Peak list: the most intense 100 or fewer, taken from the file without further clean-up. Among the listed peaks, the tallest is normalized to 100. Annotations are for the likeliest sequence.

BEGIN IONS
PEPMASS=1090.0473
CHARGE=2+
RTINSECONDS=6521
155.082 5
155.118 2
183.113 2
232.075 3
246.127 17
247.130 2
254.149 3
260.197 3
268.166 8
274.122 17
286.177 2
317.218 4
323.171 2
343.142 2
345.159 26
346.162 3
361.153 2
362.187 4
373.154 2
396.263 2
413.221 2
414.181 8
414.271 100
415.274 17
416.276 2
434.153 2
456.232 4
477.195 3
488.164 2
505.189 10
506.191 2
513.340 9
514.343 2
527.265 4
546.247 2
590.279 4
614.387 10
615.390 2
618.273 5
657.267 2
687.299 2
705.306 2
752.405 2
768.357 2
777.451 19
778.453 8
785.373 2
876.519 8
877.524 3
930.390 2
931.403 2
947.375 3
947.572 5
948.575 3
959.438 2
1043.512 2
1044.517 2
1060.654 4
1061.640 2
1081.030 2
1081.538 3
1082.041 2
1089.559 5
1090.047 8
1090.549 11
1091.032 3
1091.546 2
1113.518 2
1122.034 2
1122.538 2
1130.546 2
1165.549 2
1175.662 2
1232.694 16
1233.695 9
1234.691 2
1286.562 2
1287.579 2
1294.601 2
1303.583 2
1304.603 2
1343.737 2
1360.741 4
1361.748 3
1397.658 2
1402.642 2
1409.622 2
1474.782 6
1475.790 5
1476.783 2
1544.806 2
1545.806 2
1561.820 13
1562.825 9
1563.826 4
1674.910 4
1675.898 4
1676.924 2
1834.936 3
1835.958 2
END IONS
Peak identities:
155.082  internal PG
232.075  internal AC[Carbamidomethyl]
246.127  a2
247.130  a2 13C
254.149  internal VPG
260.197  y2
268.166  internal PGL
274.122  b2
317.218  y3
343.142  internal C[Carbamidomethyl]LS-H2O
345.159  b3
346.162  b3 13C
361.153  internal C[Carbamidomethyl]LS
396.263  y4-H2O
414.271  y4
415.274  y4 13C
416.276  y4 13C2
477.195  a4
505.189  b4
506.191  b4 13C
513.340  y5
514.343  y5 13C
590.279  a5
614.387  y6
615.390  y6 13C
618.273  b5
687.299  b6-H2O
705.306  b6
777.451  y7
778.453  y7 13C
876.519  y8
877.524  y8 13C
930.390  b8-NH3
1081.538  precursor-NH3++
1082.041  precursor-NH3++ 13C
1090.047  precursor++
1090.549  precursor++ 13C
1175.662  y11
1232.694  y12
1233.695  y12 13C
1234.691  y12 13C2
1303.583  b12
1360.741  y13
1361.748  y13 13C
1402.642  b13
1474.782  y14
1475.790  y14 13C
1476.783  y14 13C2
1544.806  y15-NH3
1545.806  y15-NH3 13C
1561.820  y15
1562.825  y15 13C
1563.826  y15 13C2
1674.910  y16
1834.936  y17
Rank 1: C[Carbamidomethyl]LAC[Carbamidomethyl]LSNQGDLAVYTVPGLK (99%)
Formula: C94H155N25O30S2 | Theoretical neutral mass: 2178.0813 Da | Mass error: -0.6 ppm | Intensity explained: 79% | Backbone bonds with an ion: 15 of 19 | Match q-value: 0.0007 | Organism: Nematostella vectensis | Peptide ends: one end was not made by the enzyme | Residues the ladder does not order: C1-L2, D10-A12, L19-K20

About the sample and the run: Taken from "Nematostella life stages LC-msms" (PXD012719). Sample origin: Nematostella vectensis. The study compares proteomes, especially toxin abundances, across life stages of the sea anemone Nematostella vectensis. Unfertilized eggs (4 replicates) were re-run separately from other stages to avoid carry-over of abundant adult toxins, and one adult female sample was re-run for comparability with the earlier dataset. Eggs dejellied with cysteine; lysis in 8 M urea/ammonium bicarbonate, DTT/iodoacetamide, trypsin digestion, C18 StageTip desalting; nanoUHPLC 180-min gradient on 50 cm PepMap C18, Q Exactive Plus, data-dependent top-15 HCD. The peptides come from proteins digested with trypsin. Fragmentation was done with HCD.